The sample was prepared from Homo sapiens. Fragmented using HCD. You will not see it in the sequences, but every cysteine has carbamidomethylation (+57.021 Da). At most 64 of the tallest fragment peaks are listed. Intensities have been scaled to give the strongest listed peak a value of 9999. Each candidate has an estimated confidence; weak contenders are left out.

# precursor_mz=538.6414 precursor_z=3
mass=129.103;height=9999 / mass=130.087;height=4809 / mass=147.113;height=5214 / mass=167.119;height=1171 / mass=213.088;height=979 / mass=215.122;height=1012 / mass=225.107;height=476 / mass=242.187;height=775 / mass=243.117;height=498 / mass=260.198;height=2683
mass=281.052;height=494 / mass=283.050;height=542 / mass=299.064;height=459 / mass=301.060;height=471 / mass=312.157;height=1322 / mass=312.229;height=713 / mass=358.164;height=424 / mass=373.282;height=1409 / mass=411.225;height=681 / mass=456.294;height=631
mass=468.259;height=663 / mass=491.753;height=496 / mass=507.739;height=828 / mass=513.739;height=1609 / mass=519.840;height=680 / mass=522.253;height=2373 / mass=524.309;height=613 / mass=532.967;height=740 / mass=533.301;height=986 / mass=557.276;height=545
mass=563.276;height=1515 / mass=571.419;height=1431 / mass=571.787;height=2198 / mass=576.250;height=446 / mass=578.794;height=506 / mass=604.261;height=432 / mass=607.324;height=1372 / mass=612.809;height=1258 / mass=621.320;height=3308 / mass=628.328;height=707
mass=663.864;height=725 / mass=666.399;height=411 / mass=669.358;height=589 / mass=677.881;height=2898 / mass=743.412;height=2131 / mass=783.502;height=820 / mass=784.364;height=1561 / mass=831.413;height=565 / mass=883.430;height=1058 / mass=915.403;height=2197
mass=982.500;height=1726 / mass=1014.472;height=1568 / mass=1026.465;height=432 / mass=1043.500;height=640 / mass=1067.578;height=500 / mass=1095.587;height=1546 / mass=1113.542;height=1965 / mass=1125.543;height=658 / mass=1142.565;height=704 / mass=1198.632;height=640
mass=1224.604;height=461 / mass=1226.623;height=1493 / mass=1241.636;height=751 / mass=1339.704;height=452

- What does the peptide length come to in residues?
  14 residues in total.

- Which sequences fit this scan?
  KMNSDRVPDVVLIK (confidence 99%)

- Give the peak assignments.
  129.103 (y1-H2O) | 147.113 (y1) | 130.087 (y1-NH3) | 621.320 (b11^2) | 260.198 (y2) | 522.253 (b9^2) | 571.787 (b10^2) | 743.412 (y13^2) | 513.739 (b9-NH3^2) | 563.276 (b10-NH3^2) | 571.419 (y5) | 373.282 (y3) | 312.157 (internal VPD) | 612.809 (b11-NH3^2) | 533.301 (parent-NH3^3+i) | 213.088 (internal PD) | 783.502 (y7) | 242.187 (y2-H2O) | 1241.636 (b11) | 532.967 (parent-NH3^3) | 312.229 (internal VVL) | 1142.565 (b10) | 411.225 (internal VPDV) | 519.840 (y9^2) | 468.259 (internal DRVP) | 1125.543 (b10-NH3) | 1043.500 (b9) | 524.309 (internal PDVVL) | 831.413 (b7) | 243.117 (b2-NH3) | 1224.604 (b11-NH3) | 576.250 (b5) | 1026.465 (b9-NH3) | 358.164 (b6-NH3^2)